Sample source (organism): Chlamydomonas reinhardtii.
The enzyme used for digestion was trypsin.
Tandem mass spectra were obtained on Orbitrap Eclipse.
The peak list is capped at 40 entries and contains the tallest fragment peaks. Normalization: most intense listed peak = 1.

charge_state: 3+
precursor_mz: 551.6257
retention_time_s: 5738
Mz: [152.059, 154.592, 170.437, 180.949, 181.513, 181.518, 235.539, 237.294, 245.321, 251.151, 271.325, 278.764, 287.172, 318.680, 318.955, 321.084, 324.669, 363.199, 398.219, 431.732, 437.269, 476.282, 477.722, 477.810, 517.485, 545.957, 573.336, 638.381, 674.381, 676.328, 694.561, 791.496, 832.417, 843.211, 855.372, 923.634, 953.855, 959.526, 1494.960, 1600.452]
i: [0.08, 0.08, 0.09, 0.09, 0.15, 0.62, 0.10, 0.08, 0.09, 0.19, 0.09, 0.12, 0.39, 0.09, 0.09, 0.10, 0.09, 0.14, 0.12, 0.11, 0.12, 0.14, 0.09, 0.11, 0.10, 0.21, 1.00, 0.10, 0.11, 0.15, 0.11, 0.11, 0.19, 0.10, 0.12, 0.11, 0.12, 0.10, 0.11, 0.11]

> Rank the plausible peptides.
- LHFFMVGFTPLTSR, probability 0.99

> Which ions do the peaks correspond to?
ion	m/z
y3	363.199
y4	476.282
y5	573.336
y5^2+	287.172
y6	674.381
b2	251.151
b3	398.219
b5	676.328
b7	832.417
y9-H2O	959.526

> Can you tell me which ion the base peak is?
The annotation at m/z 573.336 is y5, which stands for the last 5 residues (PLTSR), charge 1+.

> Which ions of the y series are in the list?
y3, y4, y5 and y6.

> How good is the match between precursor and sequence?
Using the theoretical m/z of 551.6254, one obtains an error of +0.5 ppm.